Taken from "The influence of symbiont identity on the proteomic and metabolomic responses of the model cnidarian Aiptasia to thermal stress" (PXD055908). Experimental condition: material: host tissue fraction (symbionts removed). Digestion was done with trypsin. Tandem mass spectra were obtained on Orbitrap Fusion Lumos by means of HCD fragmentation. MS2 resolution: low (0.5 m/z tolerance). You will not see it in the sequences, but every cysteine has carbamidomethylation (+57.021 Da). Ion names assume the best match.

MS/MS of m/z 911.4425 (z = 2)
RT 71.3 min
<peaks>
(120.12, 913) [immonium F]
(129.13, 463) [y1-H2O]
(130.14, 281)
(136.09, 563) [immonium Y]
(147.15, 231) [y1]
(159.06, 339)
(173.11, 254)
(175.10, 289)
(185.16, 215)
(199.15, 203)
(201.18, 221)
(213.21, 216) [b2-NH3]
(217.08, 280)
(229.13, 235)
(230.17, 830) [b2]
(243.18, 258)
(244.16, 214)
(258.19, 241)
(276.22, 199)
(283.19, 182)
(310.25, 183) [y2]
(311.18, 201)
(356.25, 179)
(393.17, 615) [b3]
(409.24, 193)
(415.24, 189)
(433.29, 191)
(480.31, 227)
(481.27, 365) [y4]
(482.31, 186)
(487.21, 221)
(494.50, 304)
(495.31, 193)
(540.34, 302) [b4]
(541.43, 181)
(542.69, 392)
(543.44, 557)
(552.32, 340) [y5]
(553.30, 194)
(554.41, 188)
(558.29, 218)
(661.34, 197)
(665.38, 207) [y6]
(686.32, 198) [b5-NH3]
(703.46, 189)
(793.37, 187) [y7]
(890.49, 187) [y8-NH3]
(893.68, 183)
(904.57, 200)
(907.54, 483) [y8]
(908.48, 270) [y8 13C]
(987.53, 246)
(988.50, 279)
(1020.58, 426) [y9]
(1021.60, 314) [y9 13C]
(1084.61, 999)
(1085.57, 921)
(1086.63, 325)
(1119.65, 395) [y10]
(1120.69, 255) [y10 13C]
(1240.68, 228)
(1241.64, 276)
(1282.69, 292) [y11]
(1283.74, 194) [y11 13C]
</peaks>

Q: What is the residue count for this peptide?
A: Residue count: 15.

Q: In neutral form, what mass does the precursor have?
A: Subtract 1.00728 from the m/z and multiply the result by 2: 1820.870 Da.

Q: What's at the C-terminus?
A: Lysine, i.e. K.

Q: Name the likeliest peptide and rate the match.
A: DNYFYVINQLAGNYK (confidence 99%)

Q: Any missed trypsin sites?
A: No site was missed.

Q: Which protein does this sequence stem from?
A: Creatinase (A0A913YJE0), residues 132 to 146.

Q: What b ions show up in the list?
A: b2, b3 and b4.